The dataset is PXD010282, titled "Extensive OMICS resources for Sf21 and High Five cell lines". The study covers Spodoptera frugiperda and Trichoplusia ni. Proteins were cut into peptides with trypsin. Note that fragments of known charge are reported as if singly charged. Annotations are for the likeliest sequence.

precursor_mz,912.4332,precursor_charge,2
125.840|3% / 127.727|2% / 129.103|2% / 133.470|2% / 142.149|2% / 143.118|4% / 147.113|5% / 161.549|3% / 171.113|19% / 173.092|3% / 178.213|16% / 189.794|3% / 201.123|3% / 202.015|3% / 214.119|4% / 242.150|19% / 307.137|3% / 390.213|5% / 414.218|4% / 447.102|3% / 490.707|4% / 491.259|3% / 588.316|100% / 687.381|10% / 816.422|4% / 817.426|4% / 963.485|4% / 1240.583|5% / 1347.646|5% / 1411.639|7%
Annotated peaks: y1 = 147.113, y3 = 390.213, y4 = 491.259, y5 = 588.316, y6 = 687.381, y7 = 816.422, y8 = 963.485, b2 = 171.113, b3 = 242.150, y1-H2O = 129.103, a2 = 143.118, int. AT = 173.092, int. AAA = 214.119, y7 M+1 = 817.426
Putative peptide: VAAATGNEM(ox)FEVPTGWK
Confidence in the match: high
Precursor error: -2.3 ppm
Share of listed intensity explained: 73%
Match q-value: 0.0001
Protein: phosphoglucomutase (alpha-D-glucose-1,6-bisphosphate-dependent) (LOC113503659, A0A7E5WL71)
Residues: 343-359
Species: Trichoplusia ni
Neutral mass: 1822.852 Da
Stretches of unproven order: V1-A2, A4-M9, G15-W16